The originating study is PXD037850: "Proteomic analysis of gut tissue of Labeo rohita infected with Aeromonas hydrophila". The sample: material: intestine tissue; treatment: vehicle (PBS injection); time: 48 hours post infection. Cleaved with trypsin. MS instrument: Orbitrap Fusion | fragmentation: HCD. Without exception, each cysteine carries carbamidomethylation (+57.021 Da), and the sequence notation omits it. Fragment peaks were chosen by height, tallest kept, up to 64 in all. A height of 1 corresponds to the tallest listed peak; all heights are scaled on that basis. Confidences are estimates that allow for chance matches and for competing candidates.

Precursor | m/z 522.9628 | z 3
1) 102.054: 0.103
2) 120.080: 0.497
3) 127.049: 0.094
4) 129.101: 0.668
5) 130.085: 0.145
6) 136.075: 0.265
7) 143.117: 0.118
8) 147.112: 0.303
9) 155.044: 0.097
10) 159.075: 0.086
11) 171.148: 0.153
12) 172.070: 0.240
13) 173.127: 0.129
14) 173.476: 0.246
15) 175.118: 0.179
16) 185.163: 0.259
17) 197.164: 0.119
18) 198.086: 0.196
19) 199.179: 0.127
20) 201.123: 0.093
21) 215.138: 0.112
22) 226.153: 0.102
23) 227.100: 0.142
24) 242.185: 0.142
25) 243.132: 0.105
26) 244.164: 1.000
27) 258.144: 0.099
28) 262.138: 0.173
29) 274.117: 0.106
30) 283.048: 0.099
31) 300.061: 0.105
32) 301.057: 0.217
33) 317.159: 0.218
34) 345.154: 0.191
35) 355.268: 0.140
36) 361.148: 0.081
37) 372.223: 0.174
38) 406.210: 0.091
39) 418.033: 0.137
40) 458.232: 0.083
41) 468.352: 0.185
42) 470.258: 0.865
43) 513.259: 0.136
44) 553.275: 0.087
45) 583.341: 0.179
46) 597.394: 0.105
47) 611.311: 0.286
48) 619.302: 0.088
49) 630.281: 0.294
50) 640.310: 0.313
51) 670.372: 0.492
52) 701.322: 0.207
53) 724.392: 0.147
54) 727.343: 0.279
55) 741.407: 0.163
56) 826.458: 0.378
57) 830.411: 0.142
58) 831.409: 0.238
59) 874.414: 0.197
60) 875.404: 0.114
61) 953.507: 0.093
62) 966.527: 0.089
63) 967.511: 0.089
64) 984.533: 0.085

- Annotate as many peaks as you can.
  147.112: y1 +K, 244.164: y2 +P, 470.258: y4 +PE, 583.341: y5 +L, 670.372: y6 +S, 741.407: y7 +A, 242.185: b2 +KI, 355.268: b3 +I, 468.352: b4 +I, 597.394: b5 +E, 826.458: b7 +ND, 984.533: b9 +AS, 129.101: y1-H2O, 130.085: y1-NH3, 226.153: y2-H2O, 966.527: b9-H2O, 967.511: b9-NH3, 102.054: immonium E

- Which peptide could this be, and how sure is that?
  KIIIENDASLPEPK
Reliability: confident

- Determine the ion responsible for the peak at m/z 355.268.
  m/z 355.268 is assigned as b3, that is, the first 3 residues (KII), charge 1+.

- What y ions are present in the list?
  y1, y2, y4, y5, y6 and y7.

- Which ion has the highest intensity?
  At m/z 244.164 the ion is y2, which denotes the last 2 residues (PK), charge 1+.

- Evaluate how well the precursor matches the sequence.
  Compared with the calculated m/z (522.9628), the error amounts to +0.1 ppm.